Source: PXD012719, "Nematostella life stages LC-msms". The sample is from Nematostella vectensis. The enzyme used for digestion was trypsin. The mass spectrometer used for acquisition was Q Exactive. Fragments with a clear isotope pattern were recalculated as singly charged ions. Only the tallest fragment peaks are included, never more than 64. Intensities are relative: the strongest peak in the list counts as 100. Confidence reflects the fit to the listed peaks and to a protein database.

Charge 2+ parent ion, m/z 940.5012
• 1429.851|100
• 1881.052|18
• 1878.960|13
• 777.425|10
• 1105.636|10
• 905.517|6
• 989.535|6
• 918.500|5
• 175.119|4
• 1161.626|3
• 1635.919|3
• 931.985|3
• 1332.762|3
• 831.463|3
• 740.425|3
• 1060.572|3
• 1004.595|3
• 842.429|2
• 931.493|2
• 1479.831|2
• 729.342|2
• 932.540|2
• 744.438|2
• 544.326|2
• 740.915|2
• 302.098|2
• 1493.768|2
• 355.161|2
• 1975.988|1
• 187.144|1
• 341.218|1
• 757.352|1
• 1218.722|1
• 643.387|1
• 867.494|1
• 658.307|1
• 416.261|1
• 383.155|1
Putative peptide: EDGVFNITVKPSSALFR - very strong
Elemental formula: C85H134N22O26
Theoretical neutral mass: 1878.9840 Da
Mass error: +2.1 ppm
Bond coverage: 10 of 16
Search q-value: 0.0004
Source protein: GMP synthase (glutamine-hydrolyzing) (NEMVEDRAFT_v1g191624, A7SNA7)
Protein's organism: Nematostella vectensis
Order not shown by the fragments: E1-D2, P11-F16
Marked peaks:
777.425 → y7
1105.636 → y10
905.517 → y8
175.119 → y1
1635.919 → y15
931.985 → parent-NH3++
1332.762 → y12
740.425 → y13++
1004.595 → y9
931.493 → parent-H2O++
1479.831 → y13
302.098 → b3
757.352 → b7-H2O
1218.722 → y11
383.155 → b4-H2O